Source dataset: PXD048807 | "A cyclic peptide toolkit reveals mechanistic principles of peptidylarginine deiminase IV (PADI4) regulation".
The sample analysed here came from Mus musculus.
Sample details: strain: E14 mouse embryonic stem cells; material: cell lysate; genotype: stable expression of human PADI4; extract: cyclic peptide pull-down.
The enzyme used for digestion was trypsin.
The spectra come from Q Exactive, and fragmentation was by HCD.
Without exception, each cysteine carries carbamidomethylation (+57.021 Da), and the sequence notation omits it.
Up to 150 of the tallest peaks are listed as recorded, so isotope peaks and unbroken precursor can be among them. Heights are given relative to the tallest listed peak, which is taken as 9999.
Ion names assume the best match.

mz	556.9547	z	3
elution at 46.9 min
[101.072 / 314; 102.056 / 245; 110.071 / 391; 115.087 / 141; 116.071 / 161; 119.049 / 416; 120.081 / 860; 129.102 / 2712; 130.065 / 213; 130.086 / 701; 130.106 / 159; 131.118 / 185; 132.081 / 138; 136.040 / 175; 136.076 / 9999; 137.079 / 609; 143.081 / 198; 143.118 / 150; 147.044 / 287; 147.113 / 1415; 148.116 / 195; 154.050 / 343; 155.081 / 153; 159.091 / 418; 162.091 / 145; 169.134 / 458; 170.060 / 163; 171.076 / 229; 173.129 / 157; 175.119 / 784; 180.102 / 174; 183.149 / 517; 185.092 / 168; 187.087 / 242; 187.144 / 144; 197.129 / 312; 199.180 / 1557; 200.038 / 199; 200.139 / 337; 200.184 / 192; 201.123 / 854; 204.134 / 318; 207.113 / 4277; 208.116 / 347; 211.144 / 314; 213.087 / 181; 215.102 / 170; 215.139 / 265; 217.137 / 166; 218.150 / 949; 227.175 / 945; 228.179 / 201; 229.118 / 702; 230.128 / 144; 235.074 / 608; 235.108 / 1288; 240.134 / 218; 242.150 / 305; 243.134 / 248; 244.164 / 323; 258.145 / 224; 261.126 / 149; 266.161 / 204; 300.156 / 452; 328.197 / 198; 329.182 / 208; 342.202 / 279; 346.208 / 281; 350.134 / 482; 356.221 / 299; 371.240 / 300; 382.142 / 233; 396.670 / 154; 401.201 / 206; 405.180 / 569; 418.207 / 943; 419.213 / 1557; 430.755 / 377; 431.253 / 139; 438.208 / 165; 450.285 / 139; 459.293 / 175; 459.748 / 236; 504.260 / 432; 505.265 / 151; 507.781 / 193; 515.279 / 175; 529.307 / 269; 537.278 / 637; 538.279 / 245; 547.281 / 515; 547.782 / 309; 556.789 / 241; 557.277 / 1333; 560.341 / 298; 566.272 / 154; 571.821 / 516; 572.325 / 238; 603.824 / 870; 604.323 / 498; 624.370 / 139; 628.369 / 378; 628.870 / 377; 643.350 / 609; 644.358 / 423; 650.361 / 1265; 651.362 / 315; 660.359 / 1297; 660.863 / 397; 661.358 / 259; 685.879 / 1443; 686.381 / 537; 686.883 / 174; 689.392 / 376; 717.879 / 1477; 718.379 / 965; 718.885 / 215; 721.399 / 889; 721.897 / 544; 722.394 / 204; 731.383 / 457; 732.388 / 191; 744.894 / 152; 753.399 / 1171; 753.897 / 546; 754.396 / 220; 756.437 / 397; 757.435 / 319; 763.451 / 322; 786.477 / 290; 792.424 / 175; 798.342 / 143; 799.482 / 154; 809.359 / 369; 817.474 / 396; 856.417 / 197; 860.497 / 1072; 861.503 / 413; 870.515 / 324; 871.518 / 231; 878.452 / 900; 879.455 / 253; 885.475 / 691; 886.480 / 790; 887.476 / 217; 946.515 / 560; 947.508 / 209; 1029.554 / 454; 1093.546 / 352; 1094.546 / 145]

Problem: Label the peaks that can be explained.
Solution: y1 at 147.11; y2 at 218.15; y3 at 346.21; y4 at 459.29; y5 at 560.34; y7 at 817.47; y8 at 946.52; y9 at 1093.55; y9++ at 547.28; y10++ at 603.82; y11++ at 660.36; y12++ at 717.88; y13++ at 753.40; b2 at 235.11; b3 at 350.13; y1-H2O at 129.10; y1-NH3 at 130.09; y2-H2O at 200.14; y2-NH3 at 201.12; y3-H2O at 328.20; y3-NH3 at 329.18; y9-CH4SO at 1029.55; y9-CH4SO++ at 515.28; y10-CH4SO++ at 571.82; y11-CH4SO++ at 628.37; y12-CH4SO++ at 685.88; y13-CH4SO++ at 721.40; a2 at 207.11; int(TL-CO) at 187.14; int(TL-H2O) at 197.13; int(LL-CO) at 199.18; int(TL) at 215.14; int(LL) at 227.18; int(DL) at 229.12; int(EK-H2O) at 240.13; int(LQ) at 242.15; int(EK) at 258.15; int(LM[Oxidation]) at 261.13; int(ADL) at 300.16; int(DLL) at 342.20; int(M[Oxidation]EK) at 405.18; immonium Q at 101.07; immonium E at 102.06; immonium Y at 136.08; y1-H2O 13C at 130.11; immonium Y 13C at 137.08; y1 13C at 148.12; int(LL-CO) 13C at 200.18; a2 13C at 208.12; int(LL) 13C at 228.18; y9++ 13C at 547.78; y10-CH4SO++ 13C at 572.33; y10++ 13C at 604.32; y11-CH4SO++ 13C at 628.87; y11++ 13C at 660.86; y12-CH4SO++ 13C at 686.38; y12-CH4SO++ 13C2 at 686.88; y12++ 13C at 718.38; y12++ 13C2 at 718.89; y13-CH4SO++ 13C at 721.90; y13-CH4SO++ 13C2 at 722.39; y13++ 13C at 753.90; y13++ 13C2 at 754.40; y9 13C at 1094.55

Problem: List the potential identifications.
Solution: YADLLM[Oxidation]EKETLQAK, 0.99